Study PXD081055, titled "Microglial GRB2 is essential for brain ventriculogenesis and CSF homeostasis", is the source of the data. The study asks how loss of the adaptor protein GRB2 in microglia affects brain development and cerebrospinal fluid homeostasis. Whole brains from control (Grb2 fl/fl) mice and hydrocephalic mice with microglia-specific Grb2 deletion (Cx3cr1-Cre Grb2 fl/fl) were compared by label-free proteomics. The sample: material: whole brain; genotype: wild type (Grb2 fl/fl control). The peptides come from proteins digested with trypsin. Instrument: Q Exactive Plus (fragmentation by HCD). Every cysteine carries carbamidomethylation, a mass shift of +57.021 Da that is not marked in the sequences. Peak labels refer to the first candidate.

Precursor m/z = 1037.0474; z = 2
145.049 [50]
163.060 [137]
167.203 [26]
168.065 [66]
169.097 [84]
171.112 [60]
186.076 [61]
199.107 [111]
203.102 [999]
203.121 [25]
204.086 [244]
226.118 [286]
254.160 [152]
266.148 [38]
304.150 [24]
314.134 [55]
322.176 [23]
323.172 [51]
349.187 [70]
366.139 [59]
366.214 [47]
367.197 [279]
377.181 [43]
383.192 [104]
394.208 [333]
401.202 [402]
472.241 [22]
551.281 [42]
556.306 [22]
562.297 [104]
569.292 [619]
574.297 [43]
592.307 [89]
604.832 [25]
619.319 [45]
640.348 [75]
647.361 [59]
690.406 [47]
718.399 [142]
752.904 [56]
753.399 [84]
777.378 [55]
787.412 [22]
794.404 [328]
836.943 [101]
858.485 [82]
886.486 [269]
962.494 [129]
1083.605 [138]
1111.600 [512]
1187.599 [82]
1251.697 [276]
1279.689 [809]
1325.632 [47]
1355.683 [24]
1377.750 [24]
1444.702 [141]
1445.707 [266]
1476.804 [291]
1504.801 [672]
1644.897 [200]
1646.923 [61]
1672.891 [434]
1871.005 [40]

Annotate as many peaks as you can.
y2 203.102 | y3 304.150 | y4 401.202 | y5 472.241 | y6 569.292 | y8 794.404 | y10 962.494 | y12 1187.599 | y14 1355.683 | b2 254.160 | b6 647.361 | b7 718.399 | b9 886.486 | b11 1111.600 | b11++ 556.306 | b12++ 604.832 | b13 1279.689 | b13++ 640.348 | b15 1504.801 | b15++ 752.904 | b17 1672.891 | b17++ 836.943 | b19 1871.005 | y4-H2O 383.192 | y6-H2O 551.281 | y8-NH3 777.378 | a7 690.406 | a11 1083.605 | a13 1251.697 | a15 1476.804 | a17 1644.897 | int(PA) 169.097 | int(PT-CO) 171.112 | int(PT) 199.107 | int(PQ) 226.118 | int(PPA) 266.148 | int(PQP) 323.172 | int(PAPT) 367.197 | int(PPAQ) 394.208 | int(PPPAQA) 562.297 | int(PQPAPT) 592.307 | int(PQPAPQ) 619.319 | b15++ M+1 753.399

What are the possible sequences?
RPPPAQAPAPQPAPQPAPTPS - 99%

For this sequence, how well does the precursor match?
The computed m/z is 1037.0474; the error is therefore 0.0 ppm.

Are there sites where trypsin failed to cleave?
It has none.

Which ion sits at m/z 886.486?
The ion b9 accounts for m/z 886.486: the first 9 residues (RPPPAQAPA), charge 1+.

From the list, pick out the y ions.
y2, y3, y4, y5, y6, y8, y10, y12 and y14.